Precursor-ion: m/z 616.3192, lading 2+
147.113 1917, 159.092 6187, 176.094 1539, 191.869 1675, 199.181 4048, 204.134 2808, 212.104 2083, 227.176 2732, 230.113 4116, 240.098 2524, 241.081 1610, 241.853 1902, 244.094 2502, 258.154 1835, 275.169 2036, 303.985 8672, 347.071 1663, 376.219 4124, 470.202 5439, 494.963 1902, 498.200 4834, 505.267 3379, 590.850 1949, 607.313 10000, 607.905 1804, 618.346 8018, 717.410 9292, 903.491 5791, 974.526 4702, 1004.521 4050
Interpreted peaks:
- y1 +K, 147.113
- y2 +G, 204.134
- y3 +A, 275.169
- y4 +T, 376.219
- y5 +E, 505.267
- y6 +L, 618.346
- y7 +V, 717.410
- y8 +W, 903.491
- y9 +A, 974.526
- b2-H2O, 240.098
- b2-NH3, 241.081
- b4-NH3, 498.200
- a2, 230.113
- prec-H2O++, 607.313
- imm(W), 159.092
Hits:
1. QEAWVLETAGK 0.99
Mods: none | Elemental formula: C55H86N14O18 | Monoisotopic mass: 1230.6245 Da | Precursor mass error: -0.5 ppm | Cleavages seen: 9 of 10 | Observed mass: 1230.624 Da | Stretches of unproven order: Q1-E2

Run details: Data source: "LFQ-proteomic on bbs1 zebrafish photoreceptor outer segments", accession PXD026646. Material from Danio rerio was analysed. Conditions of this sample: material: photoreceptor outer segments (retina); genotype: bbs1 knockout; time: adult, 5 months; extract: sucrose gradient enriched outer segments. Proteolytic enzyme: trypsin. The instrument in this experiment was Q Exactive HF; ions were fragmented by HCD.